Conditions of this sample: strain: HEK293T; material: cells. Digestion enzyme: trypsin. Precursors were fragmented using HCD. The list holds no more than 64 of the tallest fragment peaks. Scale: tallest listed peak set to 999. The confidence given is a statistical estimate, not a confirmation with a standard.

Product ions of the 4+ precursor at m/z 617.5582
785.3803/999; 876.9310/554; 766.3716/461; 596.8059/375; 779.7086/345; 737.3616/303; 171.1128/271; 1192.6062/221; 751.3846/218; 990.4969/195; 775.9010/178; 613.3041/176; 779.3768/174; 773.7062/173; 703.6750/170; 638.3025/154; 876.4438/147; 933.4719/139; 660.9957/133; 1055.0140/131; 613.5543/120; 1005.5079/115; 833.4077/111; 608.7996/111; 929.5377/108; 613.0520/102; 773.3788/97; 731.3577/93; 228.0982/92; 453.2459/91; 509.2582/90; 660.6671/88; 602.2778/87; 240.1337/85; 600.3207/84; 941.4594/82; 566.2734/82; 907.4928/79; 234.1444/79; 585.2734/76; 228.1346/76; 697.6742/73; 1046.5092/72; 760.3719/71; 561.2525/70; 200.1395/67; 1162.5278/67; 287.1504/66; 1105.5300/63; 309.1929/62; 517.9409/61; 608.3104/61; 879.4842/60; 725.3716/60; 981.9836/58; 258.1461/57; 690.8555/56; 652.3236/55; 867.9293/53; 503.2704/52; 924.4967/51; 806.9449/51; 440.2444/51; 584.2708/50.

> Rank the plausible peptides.
IGSTENISN(deam)TKEPSEKLESTSSK
Estimated confidence: 99%

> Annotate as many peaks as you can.
234.1444 = y_2; 509.2582 = y_5; 638.3025 = y_6; 751.3846 = y_7; 879.4842 = y_8; 440.2444 = y_8++; 1192.6062 = y_11; 596.8059 = y_11++; 725.3716 = y_13++; 775.9010 = y_14++; 833.4077 = y_15++; 876.9310 = y_16++; 933.4719 = y_17++; 990.4969 = y_18++; 660.6671 = y_18+++; 1055.0140 = y_19++; 703.6750 = y_19+++; 1105.5300 = y_20++; 737.3616 = y_20+++; 766.3716 = y_21+++; 785.3803 = y_22+++; 171.1128 = b_2; 258.1461 = b_3; 602.2778 = b_6; 652.3236 = y_12-H2O++; 867.9293 = y_16-H2O++; 981.9836 = y_18-NH3++; 1046.5092 = y_19-NH3++; 240.1337 = b_3-H2O; 584.2708 = b_6-H2O; 613.0520 = parent-H2O++++; 613.3041 = parent-NH3++++; 200.1395 = NI-CO internal; 228.1346 = NI internal; 613.5543 = parent-NH3++++ iso1; 660.9957 = y_18+++ iso1